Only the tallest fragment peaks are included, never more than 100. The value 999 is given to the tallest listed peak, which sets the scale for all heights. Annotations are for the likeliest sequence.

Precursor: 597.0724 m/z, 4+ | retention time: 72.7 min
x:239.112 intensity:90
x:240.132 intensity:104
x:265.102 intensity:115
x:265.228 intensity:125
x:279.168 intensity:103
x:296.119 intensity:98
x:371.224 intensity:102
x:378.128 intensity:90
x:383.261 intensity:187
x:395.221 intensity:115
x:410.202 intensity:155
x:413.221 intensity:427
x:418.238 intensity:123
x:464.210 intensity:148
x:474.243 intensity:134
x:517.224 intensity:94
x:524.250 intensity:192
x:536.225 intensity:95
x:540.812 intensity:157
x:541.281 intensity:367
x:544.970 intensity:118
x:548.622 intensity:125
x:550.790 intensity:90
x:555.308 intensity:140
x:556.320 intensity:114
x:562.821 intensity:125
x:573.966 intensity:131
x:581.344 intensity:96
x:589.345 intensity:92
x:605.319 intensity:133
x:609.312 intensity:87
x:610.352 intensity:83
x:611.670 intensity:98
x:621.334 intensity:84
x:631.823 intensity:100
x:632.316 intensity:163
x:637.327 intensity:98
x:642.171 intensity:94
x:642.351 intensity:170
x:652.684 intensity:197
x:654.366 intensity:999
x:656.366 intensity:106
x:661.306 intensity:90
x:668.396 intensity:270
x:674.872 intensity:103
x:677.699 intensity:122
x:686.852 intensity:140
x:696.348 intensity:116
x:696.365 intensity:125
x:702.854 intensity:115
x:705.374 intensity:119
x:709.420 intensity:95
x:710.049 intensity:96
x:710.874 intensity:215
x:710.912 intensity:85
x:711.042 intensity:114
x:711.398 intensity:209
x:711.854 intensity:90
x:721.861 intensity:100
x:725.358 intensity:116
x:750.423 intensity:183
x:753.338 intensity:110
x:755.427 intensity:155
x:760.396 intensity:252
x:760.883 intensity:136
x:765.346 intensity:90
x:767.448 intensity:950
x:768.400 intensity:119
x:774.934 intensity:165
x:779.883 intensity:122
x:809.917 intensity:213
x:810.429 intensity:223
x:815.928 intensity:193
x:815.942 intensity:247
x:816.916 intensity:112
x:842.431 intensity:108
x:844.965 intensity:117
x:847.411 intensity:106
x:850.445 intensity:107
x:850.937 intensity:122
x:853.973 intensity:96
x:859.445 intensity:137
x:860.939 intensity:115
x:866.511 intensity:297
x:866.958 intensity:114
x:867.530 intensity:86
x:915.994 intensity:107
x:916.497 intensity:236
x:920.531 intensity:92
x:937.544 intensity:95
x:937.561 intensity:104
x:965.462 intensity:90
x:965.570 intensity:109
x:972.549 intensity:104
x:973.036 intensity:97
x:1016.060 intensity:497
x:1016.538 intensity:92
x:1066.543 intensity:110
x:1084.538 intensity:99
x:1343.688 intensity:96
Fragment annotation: 413.221 = y3; 541.281 = y4; 654.366 = y5; 767.448 = y6; 866.511 = y7; 937.561 = y8; 710.874 = y11^2+; 474.243 = y11^3+; 815.942 = y13^2+; 859.445 = y14^2+; 915.994 = y15^2+; 972.549 = y16^2+; 1016.060 = y17^2+; 677.699 = y17^3+; 710.049 = y18^3+; 555.308 = b5; 668.396 = b6; 755.427 = b7; 965.570 = b9; 631.823 = b11^2+; 760.396 = b13^2+; 809.917 = b14^2+; 395.221 = y3-H2O; 524.250 = y4-NH3; 750.423 = y6-NH3; 920.531 = y8-NH3; 850.445 = y14-H2O^2+; 850.937 = y14-NH3^2+; 240.132 = b2-H2O; 418.238 = b8-NH3^2+; 239.112 = int. HT; 517.224 = int. C(cam)WAV; 765.346 = int. PLHC(cam)WA
Matches:
#1 KEPSLLSPLHC(cam)WAVLLQHTR, high
Molecular formula: C108H173N31O28S
Theoretical neutral mass: 2384.2787 Da
Explained intensity: 48%
Backbone bonds with an ion: 14 of 19
From protein: Rho GTPase-activating protein 4 (ARHGAP4, P98171)
Position in protein: 92-111
Measured neutral mass: 2384.260 Da

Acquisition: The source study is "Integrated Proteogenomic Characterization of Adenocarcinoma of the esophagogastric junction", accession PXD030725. Sample source (organism): Homo sapiens. The sample: material: esophagogastric junction tissue. Proteins were proteolysed with trypsin. Mass spectrometer used: autoflex.